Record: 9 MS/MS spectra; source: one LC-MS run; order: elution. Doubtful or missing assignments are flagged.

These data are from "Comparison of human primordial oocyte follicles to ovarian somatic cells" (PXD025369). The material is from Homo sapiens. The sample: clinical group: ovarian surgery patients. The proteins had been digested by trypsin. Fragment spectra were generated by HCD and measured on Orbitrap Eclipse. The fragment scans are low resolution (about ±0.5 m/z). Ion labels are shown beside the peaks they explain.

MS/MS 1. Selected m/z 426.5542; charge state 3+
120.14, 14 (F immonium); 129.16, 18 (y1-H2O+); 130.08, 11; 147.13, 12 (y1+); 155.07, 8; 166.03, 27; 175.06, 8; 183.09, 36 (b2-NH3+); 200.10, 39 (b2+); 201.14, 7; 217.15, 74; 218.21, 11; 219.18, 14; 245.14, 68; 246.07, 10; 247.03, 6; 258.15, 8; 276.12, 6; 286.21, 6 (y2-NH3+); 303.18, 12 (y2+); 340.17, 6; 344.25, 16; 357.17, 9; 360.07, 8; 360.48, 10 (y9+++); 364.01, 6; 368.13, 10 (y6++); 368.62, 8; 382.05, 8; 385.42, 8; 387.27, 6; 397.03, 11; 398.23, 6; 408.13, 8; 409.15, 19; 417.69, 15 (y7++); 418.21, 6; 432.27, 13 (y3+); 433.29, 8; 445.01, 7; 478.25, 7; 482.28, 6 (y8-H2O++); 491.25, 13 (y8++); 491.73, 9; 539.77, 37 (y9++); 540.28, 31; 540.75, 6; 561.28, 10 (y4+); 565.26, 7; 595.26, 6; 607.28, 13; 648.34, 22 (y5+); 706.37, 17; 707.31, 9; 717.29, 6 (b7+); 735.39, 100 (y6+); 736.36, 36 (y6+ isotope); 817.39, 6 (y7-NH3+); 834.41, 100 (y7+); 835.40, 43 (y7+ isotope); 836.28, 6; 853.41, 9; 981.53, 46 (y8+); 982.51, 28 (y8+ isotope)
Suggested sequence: AQPFVSSEERK (prob. 0.99)
Modifications: none
Termini: one end was not made by the enzyme

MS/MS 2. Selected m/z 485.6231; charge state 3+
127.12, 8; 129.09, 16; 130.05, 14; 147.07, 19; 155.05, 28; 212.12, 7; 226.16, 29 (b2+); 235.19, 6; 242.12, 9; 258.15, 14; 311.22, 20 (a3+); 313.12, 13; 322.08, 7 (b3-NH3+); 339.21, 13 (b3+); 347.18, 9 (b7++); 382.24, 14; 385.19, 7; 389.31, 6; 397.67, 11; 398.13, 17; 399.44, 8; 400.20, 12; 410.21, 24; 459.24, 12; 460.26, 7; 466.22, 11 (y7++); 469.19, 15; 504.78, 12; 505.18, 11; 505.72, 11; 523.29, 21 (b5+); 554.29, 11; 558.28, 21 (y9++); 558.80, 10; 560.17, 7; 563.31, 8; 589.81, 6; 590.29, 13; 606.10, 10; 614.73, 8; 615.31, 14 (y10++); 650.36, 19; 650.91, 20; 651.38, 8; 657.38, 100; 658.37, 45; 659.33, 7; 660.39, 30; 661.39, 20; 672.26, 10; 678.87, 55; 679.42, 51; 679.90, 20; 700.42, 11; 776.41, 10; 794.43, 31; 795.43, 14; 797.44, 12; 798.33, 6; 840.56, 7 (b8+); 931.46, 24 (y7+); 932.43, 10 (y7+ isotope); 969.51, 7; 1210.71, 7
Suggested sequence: KPLLAIGFYLYR with an M+1 precursor (prob. 0.20); alternatively KPPVREGTSRSLK (prob. 0.15)

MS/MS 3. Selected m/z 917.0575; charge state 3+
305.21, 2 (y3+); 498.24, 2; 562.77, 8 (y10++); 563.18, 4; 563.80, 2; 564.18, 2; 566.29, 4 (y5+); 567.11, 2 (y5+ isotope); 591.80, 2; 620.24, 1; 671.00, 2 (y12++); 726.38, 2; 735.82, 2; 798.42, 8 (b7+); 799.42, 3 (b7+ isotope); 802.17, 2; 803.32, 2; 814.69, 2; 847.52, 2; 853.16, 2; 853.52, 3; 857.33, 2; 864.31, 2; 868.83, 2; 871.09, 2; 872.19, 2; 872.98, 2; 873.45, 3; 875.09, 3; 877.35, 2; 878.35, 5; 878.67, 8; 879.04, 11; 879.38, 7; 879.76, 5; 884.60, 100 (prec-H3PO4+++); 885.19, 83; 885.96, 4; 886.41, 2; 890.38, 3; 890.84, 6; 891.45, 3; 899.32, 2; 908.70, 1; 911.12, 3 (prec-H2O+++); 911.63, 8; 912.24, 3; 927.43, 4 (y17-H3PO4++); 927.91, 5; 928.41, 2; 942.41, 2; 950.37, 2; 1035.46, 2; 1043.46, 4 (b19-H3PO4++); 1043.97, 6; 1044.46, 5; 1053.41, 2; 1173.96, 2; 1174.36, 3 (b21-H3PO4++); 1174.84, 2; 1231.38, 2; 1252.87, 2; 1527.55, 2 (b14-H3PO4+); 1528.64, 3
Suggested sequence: RVIENADGS[Phospho]EEETDTRDADFNGTK (prob. 0.90)
Modifications: phosphorylation on S9

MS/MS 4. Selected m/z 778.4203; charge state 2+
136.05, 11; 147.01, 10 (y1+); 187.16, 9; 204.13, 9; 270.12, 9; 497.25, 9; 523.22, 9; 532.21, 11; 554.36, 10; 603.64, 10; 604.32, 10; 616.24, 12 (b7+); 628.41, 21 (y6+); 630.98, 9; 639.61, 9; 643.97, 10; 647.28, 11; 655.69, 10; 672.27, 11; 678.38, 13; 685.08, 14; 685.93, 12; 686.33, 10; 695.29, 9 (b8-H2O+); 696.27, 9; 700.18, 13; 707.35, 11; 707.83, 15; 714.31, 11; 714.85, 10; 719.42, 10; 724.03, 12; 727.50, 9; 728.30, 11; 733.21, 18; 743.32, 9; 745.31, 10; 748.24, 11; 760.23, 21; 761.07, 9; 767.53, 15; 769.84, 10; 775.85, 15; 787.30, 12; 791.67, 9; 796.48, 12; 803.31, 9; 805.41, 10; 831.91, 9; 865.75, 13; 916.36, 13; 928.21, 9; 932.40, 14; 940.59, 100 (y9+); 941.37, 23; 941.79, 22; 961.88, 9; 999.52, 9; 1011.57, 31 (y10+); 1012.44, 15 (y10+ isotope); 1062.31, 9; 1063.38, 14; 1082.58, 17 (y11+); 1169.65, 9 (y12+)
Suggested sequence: LGESSAAPSQPITAVK (prob. 0.85)
Modifications: none
Termini: one end was not made by the enzyme

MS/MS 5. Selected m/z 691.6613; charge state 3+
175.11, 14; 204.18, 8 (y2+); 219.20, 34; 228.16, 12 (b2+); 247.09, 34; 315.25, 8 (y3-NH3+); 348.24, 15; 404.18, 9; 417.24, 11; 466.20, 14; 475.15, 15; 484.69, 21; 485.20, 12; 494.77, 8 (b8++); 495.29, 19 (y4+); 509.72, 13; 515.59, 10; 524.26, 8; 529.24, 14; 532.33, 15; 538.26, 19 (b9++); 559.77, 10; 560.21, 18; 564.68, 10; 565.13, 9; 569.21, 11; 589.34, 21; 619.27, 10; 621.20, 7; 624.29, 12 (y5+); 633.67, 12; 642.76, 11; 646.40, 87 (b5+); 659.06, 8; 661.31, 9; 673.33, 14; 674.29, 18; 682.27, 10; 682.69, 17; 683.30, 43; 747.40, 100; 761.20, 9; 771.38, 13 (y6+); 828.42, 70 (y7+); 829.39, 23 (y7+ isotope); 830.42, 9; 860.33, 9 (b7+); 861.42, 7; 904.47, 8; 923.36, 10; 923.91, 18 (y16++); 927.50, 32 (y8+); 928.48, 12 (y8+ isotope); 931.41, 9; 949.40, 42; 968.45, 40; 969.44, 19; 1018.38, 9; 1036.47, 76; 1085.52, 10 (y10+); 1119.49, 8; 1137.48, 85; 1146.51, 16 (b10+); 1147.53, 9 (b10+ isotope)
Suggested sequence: VQM[Oxidation]DRVDQSAVGFEYQGK (prob. 0.99)
Modifications: oxidation on M3
Termini: one end was not made by the enzyme

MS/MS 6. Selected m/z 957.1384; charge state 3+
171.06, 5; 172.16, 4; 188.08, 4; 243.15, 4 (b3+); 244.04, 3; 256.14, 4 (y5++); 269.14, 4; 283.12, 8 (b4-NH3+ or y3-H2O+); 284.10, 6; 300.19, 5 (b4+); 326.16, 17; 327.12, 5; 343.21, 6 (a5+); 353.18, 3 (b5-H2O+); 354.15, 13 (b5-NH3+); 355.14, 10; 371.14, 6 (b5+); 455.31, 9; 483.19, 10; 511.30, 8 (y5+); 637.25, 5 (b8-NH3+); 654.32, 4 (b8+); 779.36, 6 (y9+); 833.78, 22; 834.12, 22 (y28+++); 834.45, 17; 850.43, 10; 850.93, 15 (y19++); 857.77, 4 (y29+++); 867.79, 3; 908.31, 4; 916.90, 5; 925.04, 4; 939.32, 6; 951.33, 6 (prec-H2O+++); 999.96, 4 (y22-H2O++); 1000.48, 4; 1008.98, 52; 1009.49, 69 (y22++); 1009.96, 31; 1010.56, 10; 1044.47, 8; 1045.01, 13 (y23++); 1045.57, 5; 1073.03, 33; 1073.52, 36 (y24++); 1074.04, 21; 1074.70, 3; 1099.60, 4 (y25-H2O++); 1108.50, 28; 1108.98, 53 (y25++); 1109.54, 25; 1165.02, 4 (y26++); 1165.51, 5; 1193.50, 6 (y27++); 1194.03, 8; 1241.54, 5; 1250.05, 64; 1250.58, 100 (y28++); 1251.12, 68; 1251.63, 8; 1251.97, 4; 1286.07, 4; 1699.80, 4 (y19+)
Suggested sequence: GANGAP[Oxidation]GIAGAP[Oxidation]GFP[Oxidation]GARGPSGPQGPGGPP[Oxidation]GPK (prob. 0.30)

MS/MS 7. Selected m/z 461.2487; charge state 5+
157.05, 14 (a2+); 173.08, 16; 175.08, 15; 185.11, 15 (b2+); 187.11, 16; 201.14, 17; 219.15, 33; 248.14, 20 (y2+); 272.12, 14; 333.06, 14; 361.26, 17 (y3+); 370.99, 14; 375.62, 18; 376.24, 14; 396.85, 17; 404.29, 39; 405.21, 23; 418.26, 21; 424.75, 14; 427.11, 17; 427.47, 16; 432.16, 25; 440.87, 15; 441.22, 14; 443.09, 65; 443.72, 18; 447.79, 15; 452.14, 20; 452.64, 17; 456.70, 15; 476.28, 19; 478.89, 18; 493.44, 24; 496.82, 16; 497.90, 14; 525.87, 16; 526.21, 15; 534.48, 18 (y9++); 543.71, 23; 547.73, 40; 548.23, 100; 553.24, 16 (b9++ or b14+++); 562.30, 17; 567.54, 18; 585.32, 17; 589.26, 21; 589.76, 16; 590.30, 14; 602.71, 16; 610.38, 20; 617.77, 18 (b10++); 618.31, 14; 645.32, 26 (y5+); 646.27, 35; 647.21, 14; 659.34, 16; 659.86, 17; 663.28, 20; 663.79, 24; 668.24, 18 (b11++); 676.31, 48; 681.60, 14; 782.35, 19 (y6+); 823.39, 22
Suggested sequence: LAEQHRQIEETLAHFHLTK with an M+1 precursor (prob. 0.99)
Modifications: none

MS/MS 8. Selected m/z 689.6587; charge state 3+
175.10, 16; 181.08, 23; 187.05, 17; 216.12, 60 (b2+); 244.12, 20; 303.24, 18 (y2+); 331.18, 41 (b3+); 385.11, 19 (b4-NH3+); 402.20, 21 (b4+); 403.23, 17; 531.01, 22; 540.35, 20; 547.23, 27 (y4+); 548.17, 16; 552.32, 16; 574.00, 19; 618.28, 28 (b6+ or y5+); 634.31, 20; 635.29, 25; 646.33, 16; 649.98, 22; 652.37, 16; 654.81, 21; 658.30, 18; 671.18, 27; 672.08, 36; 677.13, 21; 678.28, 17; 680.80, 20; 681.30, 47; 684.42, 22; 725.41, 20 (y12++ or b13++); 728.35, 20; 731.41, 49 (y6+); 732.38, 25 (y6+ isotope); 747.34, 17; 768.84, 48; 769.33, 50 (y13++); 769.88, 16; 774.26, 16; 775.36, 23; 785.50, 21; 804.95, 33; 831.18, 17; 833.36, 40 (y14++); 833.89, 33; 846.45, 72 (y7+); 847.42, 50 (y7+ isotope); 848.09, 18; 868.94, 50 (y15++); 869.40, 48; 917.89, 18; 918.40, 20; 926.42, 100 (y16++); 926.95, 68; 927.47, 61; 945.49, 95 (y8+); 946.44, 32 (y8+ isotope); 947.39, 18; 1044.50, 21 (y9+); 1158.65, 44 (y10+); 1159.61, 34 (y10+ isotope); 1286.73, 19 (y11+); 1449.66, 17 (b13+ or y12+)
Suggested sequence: SQDAESYQNVVDLAEDRK (prob. 0.99)
Modifications: none

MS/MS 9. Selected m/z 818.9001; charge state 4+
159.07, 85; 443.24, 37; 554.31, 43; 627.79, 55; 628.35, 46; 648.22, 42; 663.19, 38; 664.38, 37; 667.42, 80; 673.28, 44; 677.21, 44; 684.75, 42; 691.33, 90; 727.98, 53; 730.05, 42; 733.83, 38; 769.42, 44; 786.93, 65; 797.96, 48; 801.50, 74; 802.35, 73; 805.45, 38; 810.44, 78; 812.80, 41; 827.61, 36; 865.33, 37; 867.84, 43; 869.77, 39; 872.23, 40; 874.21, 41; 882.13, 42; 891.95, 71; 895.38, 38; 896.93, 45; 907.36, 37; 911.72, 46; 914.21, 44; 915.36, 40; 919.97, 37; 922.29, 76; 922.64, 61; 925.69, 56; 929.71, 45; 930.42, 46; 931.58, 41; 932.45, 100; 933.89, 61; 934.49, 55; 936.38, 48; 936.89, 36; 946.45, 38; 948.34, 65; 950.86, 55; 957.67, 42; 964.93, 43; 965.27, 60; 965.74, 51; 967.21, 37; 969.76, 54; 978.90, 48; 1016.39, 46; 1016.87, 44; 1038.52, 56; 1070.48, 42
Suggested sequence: unknown